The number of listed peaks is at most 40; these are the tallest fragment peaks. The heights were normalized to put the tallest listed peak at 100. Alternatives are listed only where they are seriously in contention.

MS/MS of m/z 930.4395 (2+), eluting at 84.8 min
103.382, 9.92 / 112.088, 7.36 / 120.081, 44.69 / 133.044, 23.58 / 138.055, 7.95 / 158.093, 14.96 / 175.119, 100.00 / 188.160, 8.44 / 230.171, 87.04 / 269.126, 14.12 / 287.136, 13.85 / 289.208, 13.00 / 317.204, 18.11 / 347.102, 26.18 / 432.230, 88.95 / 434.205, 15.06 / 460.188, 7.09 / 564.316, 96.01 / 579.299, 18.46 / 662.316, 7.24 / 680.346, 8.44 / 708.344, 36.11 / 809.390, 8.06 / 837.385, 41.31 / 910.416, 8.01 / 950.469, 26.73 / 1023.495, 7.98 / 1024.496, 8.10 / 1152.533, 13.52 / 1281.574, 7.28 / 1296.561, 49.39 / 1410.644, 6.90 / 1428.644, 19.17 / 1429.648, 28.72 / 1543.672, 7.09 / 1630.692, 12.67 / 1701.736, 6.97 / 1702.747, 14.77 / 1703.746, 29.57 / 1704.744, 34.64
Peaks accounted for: 175.119 y1; 564.316 y4; 910.416 y7; 1023.495 y8; 1152.533 y9; 1281.574 y10; 1428.644 y11; 1543.672 y12; 317.204 b1; 432.230 b2; 579.299 b3; 708.344 b4; 837.385 b5; 950.469 b6; 1296.561 b9; 158.093 y1-NH3; 287.136 y2-NH3; 434.205 y3-NH3; 662.316 y5-NH3; 1410.644 y11-H2O; 289.208 a1; 680.346 a4; 809.390 a5; 347.102 internal-C[Carbamidomethyl]AD; 460.188 internal-LC[Carbamidomethyl]AD; 112.088 R-NH3 immonium; 120.081 F immonium; 133.044 C(cam) immonium; 230.171 intact tag; 1024.496 y8 M+1; 1429.648 y11 M+1
Possible sequences:
- [TMT6plex]-SDFEELC[Carbamidomethyl]ADLFER, 0.99
Chemical formula: C78[13C]4H123N18[15N]O28S; Monoisotopic mass: 1858.8610 Da; Bonds covered: 8 of 12; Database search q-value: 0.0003; Protein: Hypoxia up-regulated protein 1 (HYOU1, A0A669BHA9); Protein positions: 338-350; Organism: Oreochromis niloticus; Neutral mass: 1858.864 Da; Order not shown by the fragments: C7-D9, L10-E12

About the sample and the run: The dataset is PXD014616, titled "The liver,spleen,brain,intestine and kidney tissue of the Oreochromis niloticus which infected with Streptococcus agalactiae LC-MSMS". Sampled organism(s): Oreochromis niloticus niloticus. Nile tilapia were infected with a virulent Streptococcus agalactiae strain (HN016) or its attenuated passage-derived strain (YM001), alongside uninfected controls, to study how the pathogen causes acute meningitis. Host tissues were analysed by TMT-labelled quantitative proteomics with high-pH peptide fractionation. Protease for the digest: trypsin. The fragmentation method was HCD, and the measurements were made on Q Exactive.